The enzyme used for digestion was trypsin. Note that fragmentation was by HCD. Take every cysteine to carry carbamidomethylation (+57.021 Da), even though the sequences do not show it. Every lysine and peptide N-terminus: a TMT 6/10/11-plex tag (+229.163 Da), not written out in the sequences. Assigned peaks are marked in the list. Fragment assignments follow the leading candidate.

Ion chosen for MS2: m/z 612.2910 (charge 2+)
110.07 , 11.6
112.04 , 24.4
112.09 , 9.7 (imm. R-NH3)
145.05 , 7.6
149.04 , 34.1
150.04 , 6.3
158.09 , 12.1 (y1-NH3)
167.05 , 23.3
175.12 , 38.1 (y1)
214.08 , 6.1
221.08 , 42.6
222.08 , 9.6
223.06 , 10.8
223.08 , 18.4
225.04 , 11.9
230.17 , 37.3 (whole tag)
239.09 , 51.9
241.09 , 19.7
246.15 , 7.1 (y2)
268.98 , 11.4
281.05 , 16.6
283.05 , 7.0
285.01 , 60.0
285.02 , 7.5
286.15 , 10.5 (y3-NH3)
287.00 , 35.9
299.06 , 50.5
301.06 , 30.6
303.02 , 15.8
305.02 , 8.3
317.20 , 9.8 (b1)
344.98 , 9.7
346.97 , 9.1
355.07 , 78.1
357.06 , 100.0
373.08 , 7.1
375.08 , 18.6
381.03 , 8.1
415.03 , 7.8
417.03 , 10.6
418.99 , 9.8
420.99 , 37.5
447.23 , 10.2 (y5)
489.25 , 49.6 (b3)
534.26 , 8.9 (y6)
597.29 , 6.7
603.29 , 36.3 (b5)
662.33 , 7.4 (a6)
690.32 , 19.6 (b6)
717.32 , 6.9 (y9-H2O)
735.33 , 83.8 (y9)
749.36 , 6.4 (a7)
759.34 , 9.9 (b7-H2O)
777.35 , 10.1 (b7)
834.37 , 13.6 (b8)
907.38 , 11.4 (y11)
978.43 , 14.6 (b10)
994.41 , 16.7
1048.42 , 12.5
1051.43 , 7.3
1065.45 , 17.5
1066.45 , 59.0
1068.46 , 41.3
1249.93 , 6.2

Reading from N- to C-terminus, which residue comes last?
Residue: arginine (R).

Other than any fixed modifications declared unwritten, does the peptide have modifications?
None to report.

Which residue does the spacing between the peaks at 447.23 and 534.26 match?
Here the gap is 87.03, a match for serine (S) with its residue mass of 87.03.

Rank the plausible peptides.
SGDGGSSGSGAR
ID confidence: firm

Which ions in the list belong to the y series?
y1, y2, y5, y6, y9 and y11.

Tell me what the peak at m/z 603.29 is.
At m/z 603.29: b5, corresponding to the first 5 residues (SGDGG), charge 1+.